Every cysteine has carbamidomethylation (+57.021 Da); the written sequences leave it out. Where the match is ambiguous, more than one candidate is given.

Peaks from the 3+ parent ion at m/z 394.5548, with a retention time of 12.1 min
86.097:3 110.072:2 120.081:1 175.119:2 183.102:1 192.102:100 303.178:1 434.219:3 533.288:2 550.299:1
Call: LVHEAVVMQR, strong, 90%
PTMs: none | Elemental formula: C51H88N16O14S | Calculated mass: 1180.6387 Da | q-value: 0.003 | Protein: Large ribosomal subunit protein uL4 (rplD, A0A0K2G9L7) | Neutral mass: 1180.643 Da | Peptide ends: one end was not made by the enzyme | Order not shown by the fragments: L1-A5
Fragment matches:
immonium L/I	86.097
immonium H	110.072
y_1	175.119
y_2	303.178
y_3	434.219
y_4	533.288
b_5	550.299

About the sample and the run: Source organism: Nitrospira moscoviensis. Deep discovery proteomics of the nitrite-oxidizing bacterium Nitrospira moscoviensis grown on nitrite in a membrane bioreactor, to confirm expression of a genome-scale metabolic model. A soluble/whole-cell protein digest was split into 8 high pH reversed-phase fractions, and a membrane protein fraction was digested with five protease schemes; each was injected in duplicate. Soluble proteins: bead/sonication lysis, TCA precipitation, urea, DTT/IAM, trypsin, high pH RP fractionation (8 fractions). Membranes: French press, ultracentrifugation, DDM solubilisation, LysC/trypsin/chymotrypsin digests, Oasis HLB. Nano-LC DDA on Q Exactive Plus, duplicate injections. Experimental condition: strain: M-1; genome: NZ_CP011801.1; material: cells; medium: NOB mineral salts medium with nitrite; setting: membrane bioreactor, steady state; extract: membrane protein fraction (DDM solubilised). Proteins were digested with trypsin.